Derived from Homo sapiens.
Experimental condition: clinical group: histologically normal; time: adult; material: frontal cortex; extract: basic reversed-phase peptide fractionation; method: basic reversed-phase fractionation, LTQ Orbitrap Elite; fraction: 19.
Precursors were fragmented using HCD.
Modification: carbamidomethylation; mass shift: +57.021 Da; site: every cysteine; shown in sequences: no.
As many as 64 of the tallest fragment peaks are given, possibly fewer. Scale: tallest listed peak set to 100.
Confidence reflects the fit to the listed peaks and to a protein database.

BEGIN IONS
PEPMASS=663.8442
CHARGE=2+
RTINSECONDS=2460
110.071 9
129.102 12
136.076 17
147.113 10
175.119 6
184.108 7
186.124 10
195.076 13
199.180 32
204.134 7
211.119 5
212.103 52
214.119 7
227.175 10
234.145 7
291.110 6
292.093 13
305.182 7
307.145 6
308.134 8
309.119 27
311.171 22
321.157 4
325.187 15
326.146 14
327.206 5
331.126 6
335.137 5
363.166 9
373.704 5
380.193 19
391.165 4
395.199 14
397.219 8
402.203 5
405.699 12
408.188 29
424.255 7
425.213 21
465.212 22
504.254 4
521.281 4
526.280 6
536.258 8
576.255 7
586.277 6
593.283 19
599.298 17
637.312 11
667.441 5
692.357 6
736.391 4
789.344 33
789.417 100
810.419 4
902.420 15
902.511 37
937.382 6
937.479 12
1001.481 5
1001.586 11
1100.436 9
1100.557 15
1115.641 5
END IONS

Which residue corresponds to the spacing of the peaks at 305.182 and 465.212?
The spacing comes out at 160.030. That corresponds to cysteine (C) with carbamidomethylation, residue mass 160.031.

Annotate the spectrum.
129.102	y1-H2O
147.113	y1
184.108	a2
186.124	y2-H2O
195.076	b2-NH3
204.134	y2
212.103	b2
305.182	y3
308.134	b3-H2O
309.119	b3-NH3
311.171	PNV internal
325.187	PVQ internal
326.146	b3
395.199	y7²⁺
397.219	a4
408.188	b4-NH3
424.255	PNVL internal
425.213	b4
465.212	y4

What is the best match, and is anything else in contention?
NPNVLPVQCTGK (0.99)